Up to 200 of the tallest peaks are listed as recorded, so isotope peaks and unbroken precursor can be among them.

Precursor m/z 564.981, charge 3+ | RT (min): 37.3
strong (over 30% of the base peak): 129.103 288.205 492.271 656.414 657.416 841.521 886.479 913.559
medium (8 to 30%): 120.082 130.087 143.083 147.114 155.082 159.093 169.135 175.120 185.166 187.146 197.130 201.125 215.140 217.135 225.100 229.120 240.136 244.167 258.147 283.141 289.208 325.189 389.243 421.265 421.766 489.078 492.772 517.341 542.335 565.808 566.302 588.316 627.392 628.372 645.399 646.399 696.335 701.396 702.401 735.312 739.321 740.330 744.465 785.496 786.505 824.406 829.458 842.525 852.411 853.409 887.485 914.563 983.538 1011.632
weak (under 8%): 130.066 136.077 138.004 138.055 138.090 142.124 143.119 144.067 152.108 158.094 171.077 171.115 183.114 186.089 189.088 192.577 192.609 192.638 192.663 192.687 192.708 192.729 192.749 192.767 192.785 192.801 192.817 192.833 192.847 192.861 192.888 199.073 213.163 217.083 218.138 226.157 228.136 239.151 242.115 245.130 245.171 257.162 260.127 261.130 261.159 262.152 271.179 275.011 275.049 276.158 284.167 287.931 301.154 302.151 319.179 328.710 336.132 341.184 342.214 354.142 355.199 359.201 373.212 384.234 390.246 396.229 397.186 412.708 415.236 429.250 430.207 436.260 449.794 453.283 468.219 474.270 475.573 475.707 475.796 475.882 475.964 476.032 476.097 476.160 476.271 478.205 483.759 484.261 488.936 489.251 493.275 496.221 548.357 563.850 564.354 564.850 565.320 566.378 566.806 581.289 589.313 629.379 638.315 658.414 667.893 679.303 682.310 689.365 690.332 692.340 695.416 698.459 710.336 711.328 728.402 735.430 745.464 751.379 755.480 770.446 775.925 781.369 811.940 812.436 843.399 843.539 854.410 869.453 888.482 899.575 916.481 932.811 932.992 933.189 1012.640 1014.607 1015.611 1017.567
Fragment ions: 147.114 [y1] | 276.158 [y2] | 389.243 [y3] | 517.341 [y4] | 645.399 [y5] | 744.465 [y6] | 841.521 [y7] | 421.265 [y7^2] | 1011.632 [y9] | 667.893 [y11^2] | 775.925 [y13^2] | 143.083 [b2] | 496.221 [b5] | 739.321 [b7] | 852.411 [b8] | 129.103 [y1-18] | 130.087 [y1-17] | 258.147 [y2-18] | 627.392 [y5-18] | 628.372 [y5-17] | 478.205 [b5-18] | 711.328 [a7] | 325.189 [internal PVQ] | 336.132 [internal ESH-18] | 354.142 [internal ESH] | 453.283 [internal PVQK] | 695.416 [internal PVQKLE] | 159.093 [immonium W] | 390.246 [y3 M+1] | 421.766 [y7^2 M+1] | 629.379 [y5-17 M+1] | 646.399 [y5 M+1] | 740.330 [b7 M+1] | 745.464 [y6 M+1] | 842.525 [y7 M+1] | 853.409 [b8 M+1] | 854.410 [b8 M+2] | 1012.640 [y9 M+1]
Possible sequences:
1) AAESHWGLPVQKLEK	99%
Modifications: none | Formula: C77H121N21O22 | Monoisotopic mass: 1691.8995 Da | Matched intensity: 26% | Bonds covered: 12 of 14 | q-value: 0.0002 | Protein: Protein SLX4IP (SLX4IP, Q5VYV7) | Residues: 228-242 | Order taken from the database: E3-S4
Probable co-eluting peptide: FPGQLNADLR, 2+, precursor 565.81. Ions: 175.120 [y1] | 245.130 [b2] | 288.205 [y2] | 302.151 [b3] | 474.270 [y4] | 588.316 [y5] | 701.396 [y6] | 829.458 [y7] | 886.479 [y8] | 983.538 [y9]

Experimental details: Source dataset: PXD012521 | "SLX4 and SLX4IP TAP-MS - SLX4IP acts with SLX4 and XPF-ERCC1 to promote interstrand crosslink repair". Material from Homo sapiens was analysed. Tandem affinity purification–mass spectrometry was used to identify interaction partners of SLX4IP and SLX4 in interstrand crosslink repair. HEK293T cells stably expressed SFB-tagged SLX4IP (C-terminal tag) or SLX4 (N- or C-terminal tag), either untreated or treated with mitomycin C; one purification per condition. Sample details: strain: HEK293T; material: cells; genotype: stable expression of C-terminal SFB-tagged SLX4IP; treatment: mitomycin C; dose: 100 ng/ml; time: 24 h; extract: tandem affinity purification (streptavidin and S-protein beads). Proteins were subjected to digestion with trypsin. Instrument and fragmentation method: Q Exactive, HCD.